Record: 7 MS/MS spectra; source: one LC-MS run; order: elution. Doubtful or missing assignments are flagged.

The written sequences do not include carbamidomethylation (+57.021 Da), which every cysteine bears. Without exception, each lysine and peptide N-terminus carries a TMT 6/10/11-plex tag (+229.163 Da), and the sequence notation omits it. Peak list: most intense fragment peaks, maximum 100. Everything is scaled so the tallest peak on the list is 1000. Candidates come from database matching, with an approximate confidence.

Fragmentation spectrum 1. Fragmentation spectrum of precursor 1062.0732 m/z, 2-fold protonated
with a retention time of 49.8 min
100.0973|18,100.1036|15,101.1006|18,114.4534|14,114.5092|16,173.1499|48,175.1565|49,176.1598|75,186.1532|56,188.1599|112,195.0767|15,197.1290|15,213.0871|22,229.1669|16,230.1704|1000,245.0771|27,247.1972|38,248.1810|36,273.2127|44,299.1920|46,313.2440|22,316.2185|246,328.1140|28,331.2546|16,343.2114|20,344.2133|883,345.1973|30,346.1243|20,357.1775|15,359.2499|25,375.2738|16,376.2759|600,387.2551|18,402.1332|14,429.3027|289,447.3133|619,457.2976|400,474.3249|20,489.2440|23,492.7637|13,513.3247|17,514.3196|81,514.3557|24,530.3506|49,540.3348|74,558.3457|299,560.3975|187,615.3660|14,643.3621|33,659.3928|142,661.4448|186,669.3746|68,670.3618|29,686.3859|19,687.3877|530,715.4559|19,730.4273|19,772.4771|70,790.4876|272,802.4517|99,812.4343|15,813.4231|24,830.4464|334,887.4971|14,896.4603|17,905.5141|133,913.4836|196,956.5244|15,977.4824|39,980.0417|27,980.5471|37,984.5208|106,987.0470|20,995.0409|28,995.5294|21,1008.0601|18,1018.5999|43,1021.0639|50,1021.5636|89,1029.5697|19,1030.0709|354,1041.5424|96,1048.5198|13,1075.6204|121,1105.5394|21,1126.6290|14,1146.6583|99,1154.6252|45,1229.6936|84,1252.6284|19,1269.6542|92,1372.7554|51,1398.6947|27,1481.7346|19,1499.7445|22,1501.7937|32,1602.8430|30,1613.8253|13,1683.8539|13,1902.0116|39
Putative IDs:
1) NLTEE[Methyl]M[Oxidation]AGLDETIAK (prob. 90%)
Chemical formula: C85[13C]8H157N19[15N]2O32S | Precursor mass error: +4.0 ppm | Cleavages seen: 14 of 14 | Order taken from the database: none
Assignments: {"intact tag": 230.1704, "int DE": 245.0771, "a1": 316.2185, "int DET-H2O": 328.1140, "b1": 344.2133, "int DET": 346.1243, "int AGLD": 357.1775, "y1-NH3": 359.2499, "y1": 376.2759, "a2": 429.3027, "y2": 447.3133, "b2": 457.2976, "a3": 530.3506, "b3-H2O": 540.3348, "b3": 558.3457, "y3": 560.3975, "a4": 659.3928, "y4": 661.4448, "b4-H2O": 669.3746, "b4-NH3": 670.3618, "b4": 687.3877, "y5-H2O": 772.4771, "y5": 790.4876, "a5": 802.4517, "b5-H2O": 812.4343, "b5-NH3": 813.4231, "b5": 830.4464, "y6-H2O": 887.4971, "y6": 905.5141, "b6-CH4SO": 913.4836, "b6": 977.4824, "b7-CH4SO": 984.5208, "y7": 1018.5999, "precursor-CH4SO^2": 1030.0709, "b8-CH4SO": 1041.5424, "b7": 1048.5198, "y8": 1075.6204, "b8": 1105.5394, "y9": 1146.6583, "b9-CH4SO": 1154.6252, "y10-CH4SO": 1229.6936, "b10-CH4SO": 1269.6542, "y11-CH4SO": 1372.7554, "b11-CH4SO": 1398.6947, "b12-CH4SO": 1499.7445, "y12-CH4SO": 1501.7937, "y13-CH4SO": 1602.8430}

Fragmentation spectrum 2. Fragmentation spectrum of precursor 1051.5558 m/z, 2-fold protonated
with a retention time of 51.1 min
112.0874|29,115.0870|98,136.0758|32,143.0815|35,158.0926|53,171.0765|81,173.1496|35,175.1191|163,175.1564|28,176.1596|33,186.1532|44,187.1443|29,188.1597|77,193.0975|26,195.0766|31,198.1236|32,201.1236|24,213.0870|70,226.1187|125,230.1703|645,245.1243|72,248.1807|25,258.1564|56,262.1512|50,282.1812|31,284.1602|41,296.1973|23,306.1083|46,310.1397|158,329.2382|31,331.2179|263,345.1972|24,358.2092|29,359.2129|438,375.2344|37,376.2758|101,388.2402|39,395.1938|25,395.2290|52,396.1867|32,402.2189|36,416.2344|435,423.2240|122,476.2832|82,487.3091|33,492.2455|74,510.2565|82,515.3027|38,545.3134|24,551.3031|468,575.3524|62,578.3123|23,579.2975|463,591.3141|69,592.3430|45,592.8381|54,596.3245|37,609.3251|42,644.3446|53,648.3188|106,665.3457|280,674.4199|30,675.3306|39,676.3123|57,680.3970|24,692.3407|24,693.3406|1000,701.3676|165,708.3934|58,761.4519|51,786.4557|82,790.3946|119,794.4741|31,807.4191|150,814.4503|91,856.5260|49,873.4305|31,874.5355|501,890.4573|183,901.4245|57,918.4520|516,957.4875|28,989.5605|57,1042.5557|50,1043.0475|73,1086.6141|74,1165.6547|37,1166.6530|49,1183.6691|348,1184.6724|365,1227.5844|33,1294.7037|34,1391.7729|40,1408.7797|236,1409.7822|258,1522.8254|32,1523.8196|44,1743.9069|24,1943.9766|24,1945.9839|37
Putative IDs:
1) EGYNPQPPDLSVVTLSR isolated at M+1 (prob. 90%)
Chemical formula: C90[13C]4H150N23[15N]O30 | Cleavages seen: 16 of 16 | Organism: Mus musculus | Order taken from the database: none
Assignments: {"immonium R-NH3": 112.0874, "immonium Y": 136.0758, "y1-NH3": 158.0926, "y1": 175.1191, "int PQ-CO": 198.1236, "int LS": 201.1236, "int PD": 213.0870, "int PQ": 226.1187, "intact tag": 230.1703, "y2-NH3": 245.1243, "y2": 262.1512, "int PPD": 310.1397, "a1": 331.2179, "y3-NH3": 358.2092, "b1": 359.2129, "y3": 375.2344, "a2": 388.2402, "b2": 416.2344, "int PPDL": 423.2240, "y4": 476.2832, "int PPDLS": 510.2565, "a3": 551.3031, "y5": 575.3524, "b3": 579.2975, "y11^2": 592.3430, "int PPDLSV": 609.3251, "a4": 665.3457, "y6": 674.4199, "b4-H2O": 675.3306, "b4-NH3": 676.3123, "b4": 693.3406, "y7": 761.4519, "b5": 790.3946, "y8-H2O": 856.5260, "y8": 874.5355, "a6": 890.4573, "b6-NH3": 901.4245, "b6": 918.4520, "y9": 989.5605, "precursor-NH3^2": 1042.5557, "y10": 1086.6141, "y11-H2O": 1165.6547, "y11-H2O+i": 1166.6530, "y11": 1183.6691, "y11+i": 1184.6724, "b9": 1227.5844, "y12-NH3": 1294.7037, "y13": 1408.7797, "y13+i": 1409.7822, "y14": 1522.8254, "y14+i": 1523.8196}

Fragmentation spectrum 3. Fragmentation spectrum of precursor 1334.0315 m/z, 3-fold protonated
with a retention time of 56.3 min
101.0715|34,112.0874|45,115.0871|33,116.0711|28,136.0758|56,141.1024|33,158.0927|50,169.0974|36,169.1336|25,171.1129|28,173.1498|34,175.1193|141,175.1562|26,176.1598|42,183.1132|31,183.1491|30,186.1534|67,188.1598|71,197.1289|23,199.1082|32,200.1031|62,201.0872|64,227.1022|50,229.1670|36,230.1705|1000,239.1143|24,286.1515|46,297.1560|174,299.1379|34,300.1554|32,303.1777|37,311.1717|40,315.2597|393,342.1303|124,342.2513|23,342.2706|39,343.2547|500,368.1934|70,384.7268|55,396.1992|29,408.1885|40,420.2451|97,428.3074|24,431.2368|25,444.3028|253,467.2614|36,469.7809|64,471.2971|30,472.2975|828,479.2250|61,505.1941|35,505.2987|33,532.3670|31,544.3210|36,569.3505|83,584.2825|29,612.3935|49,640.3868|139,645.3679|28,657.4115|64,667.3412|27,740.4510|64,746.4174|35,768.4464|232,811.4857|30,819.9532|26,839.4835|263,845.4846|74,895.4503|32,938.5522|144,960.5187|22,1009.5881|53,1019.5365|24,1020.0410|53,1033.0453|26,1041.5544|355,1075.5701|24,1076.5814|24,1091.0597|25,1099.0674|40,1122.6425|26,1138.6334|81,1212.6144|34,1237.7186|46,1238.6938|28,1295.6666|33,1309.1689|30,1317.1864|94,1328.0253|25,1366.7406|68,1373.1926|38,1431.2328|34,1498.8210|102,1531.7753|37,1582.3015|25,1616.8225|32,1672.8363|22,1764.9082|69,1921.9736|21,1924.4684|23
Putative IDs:
1) IEPAQAVAEVEPLPEDYYTRPVNLTEVTTLQQR isolated at M+1 (prob. 55%)
Assignments: {"immonium Q": 101.0715, "immonium R-NH3": 112.0874, "immonium Y": 136.0758, "int PA-CO": 141.1024, "y1-NH3": 158.0927, "int PA": 169.0974, "int PV-CO": 169.1336, "int AV": 171.1129, "y1": 175.1193, "int PV": 197.1289, "int EP-CO": 199.1082, "int AQ": 200.1031, "int AE": 201.0872, "int EP": 227.1022, "intact tag": 230.1705, "y2-NH3": 286.1515, "int PAQ": 297.1560, "int VAE": 300.1554, "y2": 303.1777, "int PVN": 311.1717, "a1": 315.2597, "int PED": 342.1303, "b1": 343.2547, "int PAQA": 368.1934, "y3": 431.2368, "a2": 444.3028, "int PAQAV": 467.2614, "b2": 472.2975, "int PEDY": 505.1941, "y4": 544.3210, "b3": 569.3505, "int YYTR": 584.2825, "a4": 612.3935, "b4": 640.3868, "y5": 645.3679, "a5": 740.4510, "y6": 746.4174, "b5": 768.4464, "a6": 811.4857, "b6": 839.4835, "y7": 845.4846, "b7": 938.5522, "b8": 1009.5881, "y17-NH3^2": 1033.0453, "y17^2": 1041.5544, "y9": 1075.5701, "y9+i": 1076.5814, "y18^2": 1099.0674, "b9": 1138.6334, "y22^2": 1317.1864, "precursor-NH3^3": 1328.0253, "b11": 1366.7406, "y23-NH3^2": 1373.1926, "y24^2": 1431.2328, "y13": 1498.8210}

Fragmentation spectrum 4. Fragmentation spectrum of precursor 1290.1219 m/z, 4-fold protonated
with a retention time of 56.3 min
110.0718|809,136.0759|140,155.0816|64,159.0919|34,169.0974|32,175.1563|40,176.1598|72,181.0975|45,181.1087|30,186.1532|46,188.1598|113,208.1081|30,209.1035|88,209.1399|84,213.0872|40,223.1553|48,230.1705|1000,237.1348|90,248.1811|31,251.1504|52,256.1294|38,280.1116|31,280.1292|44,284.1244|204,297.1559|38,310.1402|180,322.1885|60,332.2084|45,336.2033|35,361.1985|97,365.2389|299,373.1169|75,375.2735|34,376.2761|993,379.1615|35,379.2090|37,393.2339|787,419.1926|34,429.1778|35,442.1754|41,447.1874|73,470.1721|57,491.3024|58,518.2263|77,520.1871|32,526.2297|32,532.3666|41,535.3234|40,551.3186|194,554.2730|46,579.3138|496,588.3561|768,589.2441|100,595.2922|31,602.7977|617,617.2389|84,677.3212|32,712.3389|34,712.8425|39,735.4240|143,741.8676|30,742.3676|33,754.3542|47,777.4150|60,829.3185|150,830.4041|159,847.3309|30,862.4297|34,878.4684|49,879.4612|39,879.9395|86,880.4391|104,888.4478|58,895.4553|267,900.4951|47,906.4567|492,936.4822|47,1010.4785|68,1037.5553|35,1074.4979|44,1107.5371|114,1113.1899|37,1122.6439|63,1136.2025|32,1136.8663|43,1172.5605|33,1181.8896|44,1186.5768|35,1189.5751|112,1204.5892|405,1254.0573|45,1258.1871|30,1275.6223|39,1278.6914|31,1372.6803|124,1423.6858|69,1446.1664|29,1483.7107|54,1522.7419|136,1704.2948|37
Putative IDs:
1) YWPTEPGEYAVHVICDDEDIRDSPFIAHIQPAPPDCFPDK isolated at M+2 (prob. 80%)
2) YWPTEPGEYAVHVICDDEDIRDSPFIAHIQ[Deamidated]PAPPDCFPDK isolated at M+1 (prob. 15%)
A deamidated peptide is hard to tell from a heavier isotope of the unmodified one.
Organism: Mus musculus
Assignments (best match): {"immonium H": 110.0718, "immonium Y": 136.0759, "int PG": 155.0816, "immonium W": 159.0919, "int PA": 169.0974, "int AH-CO": 181.1087, "int AH": 209.1035, "int VH-CO": 209.1399, "int PD": 213.0872, "int HI-CO": 223.1553, "intact tag": 230.1705, "int VH": 237.1348, "int HI": 251.1504, "int EPG": 284.1244, "int QPA": 297.1559, "int PPD": 310.1402, "int IAH": 322.1885, "int VHV": 336.2033, "a1": 365.2389, "int PDC": 373.1169, "y1": 376.2761, "int HIQ": 379.2090, "b1": 393.2339, "int PGEY": 447.1874, "int PPDC": 470.1721, "y2": 491.3024, "int PGEYA": 518.2263, "int PDCF": 520.1871, "a2": 551.3186, "y7^2": 554.2730, "b2": 579.3138, "y3": 588.3561, "y8^2": 602.7977, "int PPDCF": 617.2389, "y4": 735.4240, "y11-H2O^2": 741.8676, "y11-H2O^2+i": 742.3676, "b4": 777.4150, "b12^2": 830.4041, "b13^2": 879.9395, "b13^2+i": 880.4391, "b5-H2O": 888.4478, "y5": 895.4553, "b5": 906.4567, "b14^2": 936.4822, "y6": 1010.4785, "b25^3": 1074.4979, "y7": 1107.5371, "y8-H2O": 1186.5768, "b8": 1189.5751, "y8": 1204.5892, "y9": 1275.6223, "y10": 1372.6803, "b10": 1423.6858, "y11-NH3": 1483.7107, "b11": 1522.7419}

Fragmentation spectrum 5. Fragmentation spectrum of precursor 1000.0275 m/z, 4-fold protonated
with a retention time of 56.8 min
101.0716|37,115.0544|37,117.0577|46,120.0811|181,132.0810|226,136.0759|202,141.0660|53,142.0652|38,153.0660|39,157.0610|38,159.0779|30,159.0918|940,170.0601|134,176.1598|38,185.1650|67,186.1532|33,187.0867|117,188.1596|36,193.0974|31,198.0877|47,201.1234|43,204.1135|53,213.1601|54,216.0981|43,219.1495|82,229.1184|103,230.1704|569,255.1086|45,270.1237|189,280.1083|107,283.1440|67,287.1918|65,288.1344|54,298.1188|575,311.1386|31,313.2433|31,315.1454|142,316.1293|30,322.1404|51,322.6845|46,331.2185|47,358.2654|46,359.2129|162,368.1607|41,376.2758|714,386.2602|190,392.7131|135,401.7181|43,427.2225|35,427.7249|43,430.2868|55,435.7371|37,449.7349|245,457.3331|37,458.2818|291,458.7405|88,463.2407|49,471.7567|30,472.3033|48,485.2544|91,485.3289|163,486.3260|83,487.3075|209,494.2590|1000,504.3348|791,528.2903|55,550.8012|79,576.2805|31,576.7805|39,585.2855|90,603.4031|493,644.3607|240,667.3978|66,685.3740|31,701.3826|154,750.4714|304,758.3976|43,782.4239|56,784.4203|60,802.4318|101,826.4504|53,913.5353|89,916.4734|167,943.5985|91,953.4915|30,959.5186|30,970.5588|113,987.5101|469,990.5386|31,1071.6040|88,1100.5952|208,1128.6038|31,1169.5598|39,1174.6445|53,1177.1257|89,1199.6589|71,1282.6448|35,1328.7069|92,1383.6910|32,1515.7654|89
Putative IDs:
1) EVWGTNALVEWQPPKDDGNSEITGYFVQK isolated at M+2 (prob. 98%)
Chemical formula: C174[13C]12H279N40[15N]3O54 | Cleavages seen: 19 of 28 | Organism: Mus musculus | Order taken from the database: W11-Q12, P14-I22
Assignments: {"immonium Q": 101.0716, "immonium F": 120.0811, "immonium Y": 136.0759, "int GT-H2O": 141.0660, "int GT": 159.0779, "immonium W": 159.0918, "int LV-CO": 185.1650, "int TN-H2O": 198.0877, "int VE-CO": 201.1234, "int LV": 213.1601, "int TN": 216.0981, "int VE": 229.1184, "intact tag": 230.1704, "int YF-CO": 283.1440, "int EW-CO": 288.1344, "int EW-H2O": 298.1188, "int YF": 311.1386, "int WQ": 315.1454, "int EW": 316.1293, "int TGY": 322.1404, "a1": 331.2185, "y1-H2O": 358.2654, "b1": 359.2129, "int GYF": 368.1607, "y1": 376.2758, "a2": 430.2868, "b2": 458.2818, "y2-H2O": 486.3260, "y2-NH3": 487.3075, "y2": 504.3348, "y3": 603.4031, "b3": 644.3607, "int PPKD": 667.3978, "int PKDD": 685.3740, "b4": 701.3826, "y4": 750.4714, "int PPKDD": 782.4239, "b5-H2O": 784.4203, "b5": 802.4318, "y5": 913.5353, "b6": 916.4734, "a7": 959.5186, "y6": 970.5588, "b7": 987.5101, "y7": 1071.6040, "b8": 1100.5952, "y16^2": 1128.6038, "y17^2": 1177.1257, "b9": 1199.6589, "b10": 1328.7069}

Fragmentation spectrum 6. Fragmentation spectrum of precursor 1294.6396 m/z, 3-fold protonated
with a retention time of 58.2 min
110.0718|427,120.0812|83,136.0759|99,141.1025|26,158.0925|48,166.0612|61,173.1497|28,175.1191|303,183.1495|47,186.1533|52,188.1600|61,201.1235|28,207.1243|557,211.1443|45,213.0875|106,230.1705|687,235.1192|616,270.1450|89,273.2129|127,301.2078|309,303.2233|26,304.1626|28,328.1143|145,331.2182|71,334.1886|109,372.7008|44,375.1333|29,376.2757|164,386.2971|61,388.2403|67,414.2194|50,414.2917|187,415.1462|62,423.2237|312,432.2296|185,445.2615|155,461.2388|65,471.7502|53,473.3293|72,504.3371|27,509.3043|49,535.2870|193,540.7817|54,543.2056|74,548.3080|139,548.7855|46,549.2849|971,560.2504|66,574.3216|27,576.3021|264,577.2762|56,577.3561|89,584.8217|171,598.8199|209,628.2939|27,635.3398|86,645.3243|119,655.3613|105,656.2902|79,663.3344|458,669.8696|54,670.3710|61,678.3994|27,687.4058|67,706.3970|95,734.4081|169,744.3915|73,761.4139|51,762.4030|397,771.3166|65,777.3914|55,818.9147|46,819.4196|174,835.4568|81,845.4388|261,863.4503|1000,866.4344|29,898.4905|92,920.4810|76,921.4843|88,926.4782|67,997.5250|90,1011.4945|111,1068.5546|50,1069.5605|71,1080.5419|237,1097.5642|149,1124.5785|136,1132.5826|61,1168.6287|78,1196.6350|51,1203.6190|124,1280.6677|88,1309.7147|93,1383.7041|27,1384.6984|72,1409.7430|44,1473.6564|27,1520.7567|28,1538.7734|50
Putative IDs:
1) TGGMSVTPHVLPDDSQLDTYEQGVLFSSLCLER isolated at M+1 (prob. 98%)
Chemical formula: C165[13C]4H267N42[15N]O57S2 | Cleavages seen: 18 of 32 | Organism: Mus musculus | Order taken from the database: P8-H9, P12-D14, S15-Q22, G23-V24, F26-S27, S28-L29, C30-L31
Assignments: {"immonium H": 110.0718, "immonium F": 120.0812, "immonium Y": 136.0759, "y1-NH3": 158.0925, "y1": 175.1191, "int LP-CO": 183.1495, "int VT": 201.1235, "int PH-CO": 207.1243, "int LP": 211.1443, "int PD": 213.0875, "intact tag": 230.1705, "int PH": 235.1192, "a1": 303.2233, "y2": 304.1626, "int PDD": 328.1143, "b1": 331.2182, "int PHV": 334.1886, "b2": 388.2403, "int PDDS": 415.1462, "b3": 445.2615, "int PDDSQ": 543.2056, "a4": 548.3080, "b9^2": 549.2849, "y4-NH3": 560.2504, "b4": 576.3021, "y4": 577.2762, "b10^2": 598.8199, "a5": 635.3398, "b5-H2O": 645.3243, "b11^2": 655.3613, "int PDDSQL": 656.2902, "b5": 663.3344, "a6": 734.4081, "b6-H2O": 744.3915, "b6": 762.4030, "y6": 777.3914, "b14^2": 818.9147, "b14^2+i": 819.4196, "a7": 835.4568, "b7-H2O": 845.4388, "b7": 863.4503, "y8": 1011.4945, "a9": 1069.5605, "b9": 1097.5642, "y9": 1124.5785, "a10": 1168.6287, "b10": 1196.6350, "y11": 1280.6677, "b11": 1309.7147, "y13-NH3": 1520.7567}

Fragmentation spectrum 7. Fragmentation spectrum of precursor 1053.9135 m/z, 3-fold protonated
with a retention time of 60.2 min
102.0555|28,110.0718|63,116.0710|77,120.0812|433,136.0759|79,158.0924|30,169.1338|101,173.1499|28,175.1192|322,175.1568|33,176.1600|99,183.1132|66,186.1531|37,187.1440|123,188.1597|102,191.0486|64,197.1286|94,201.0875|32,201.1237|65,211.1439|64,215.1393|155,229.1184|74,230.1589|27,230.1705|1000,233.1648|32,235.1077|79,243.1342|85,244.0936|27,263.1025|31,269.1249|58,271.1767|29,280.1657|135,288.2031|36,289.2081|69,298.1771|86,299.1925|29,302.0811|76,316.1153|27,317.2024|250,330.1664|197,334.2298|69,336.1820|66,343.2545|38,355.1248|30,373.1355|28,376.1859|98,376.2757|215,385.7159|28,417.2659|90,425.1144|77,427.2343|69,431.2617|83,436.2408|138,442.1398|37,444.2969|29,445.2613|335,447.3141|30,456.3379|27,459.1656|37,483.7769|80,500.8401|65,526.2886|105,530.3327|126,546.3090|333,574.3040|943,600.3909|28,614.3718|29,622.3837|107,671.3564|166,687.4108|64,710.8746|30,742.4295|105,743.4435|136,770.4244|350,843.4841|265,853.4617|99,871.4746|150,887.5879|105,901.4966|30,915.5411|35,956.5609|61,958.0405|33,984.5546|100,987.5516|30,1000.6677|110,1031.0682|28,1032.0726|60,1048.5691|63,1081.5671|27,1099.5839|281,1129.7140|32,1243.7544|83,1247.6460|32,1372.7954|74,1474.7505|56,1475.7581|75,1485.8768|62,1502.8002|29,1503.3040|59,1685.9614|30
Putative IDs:
1) SQEPVTLDFLDAELENEIKVE[Methyl]IR (prob. 90%)
Chemical formula: C135[13C]8H233N31[15N]2O46 | Precursor mass error: +2.2 ppm | Cleavages seen: 19 of 22 | Organism: Mus musculus | Order taken from the database: F9-D11, A12-E13
Assignments: {"immonium E": 102.0555, "immonium F": 120.0812, "y1-NH3": 158.0924, "int PV-CO": 169.1338, "y1": 175.1192, "int VT-H2O": 183.1132, "int TL-CO": 187.1440, "int PV": 197.1286, "int AE": 201.0875, "int VT": 201.1237, "int TL": 215.1393, "int LD": 229.1184, "intact tag": 230.1705, "int DF-CO": 235.1077, "int EL": 243.1342, "int EN": 244.0936, "int DF": 263.1025, "y2-NH3": 271.1767, "int PVT-H2O": 280.1657, "y2": 288.2031, "a1": 289.2081, "int PVT": 298.1771, "int DAE": 316.1153, "b1": 317.2024, "int TLD": 330.1664, "int ENE-H2O": 355.1248, "int ENE": 373.1355, "int LDF": 376.1859, "a2": 417.2659, "y3": 431.2617, "y5^2": 444.2969, "b2": 445.2613, "y6^2": 500.8401, "int PVTLD": 526.2886, "y4": 530.3327, "a3": 546.3090, "b3": 574.3040, "int EIK": 600.3909, "y8^2": 622.3837, "b4": 671.3564, "a5": 742.4295, "y10^2": 743.4435, "b5": 770.4244, "y12^2": 843.4841, "b6-H2O": 853.4617, "b6": 871.4746, "y5": 887.5879, "a7": 956.5609, "b7": 984.5546, "y6": 1000.6677, "y15^2": 1031.0682, "b8-H2O": 1081.5671, "b8": 1099.5839, "y7": 1129.7140, "y8": 1243.7544, "y9": 1372.7954, "b11": 1474.7505, "b11+i": 1475.7581, "y10": 1485.8768, "y12": 1685.9614}

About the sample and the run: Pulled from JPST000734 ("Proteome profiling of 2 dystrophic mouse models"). In terms of species, the sample is from Mus musculus. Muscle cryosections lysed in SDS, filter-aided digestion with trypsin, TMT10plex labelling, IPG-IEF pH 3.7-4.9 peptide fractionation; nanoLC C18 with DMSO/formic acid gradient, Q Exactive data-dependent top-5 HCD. Protein digestion was performed with trypsin. Instrument = Q Exactive; fragmentation = HCD.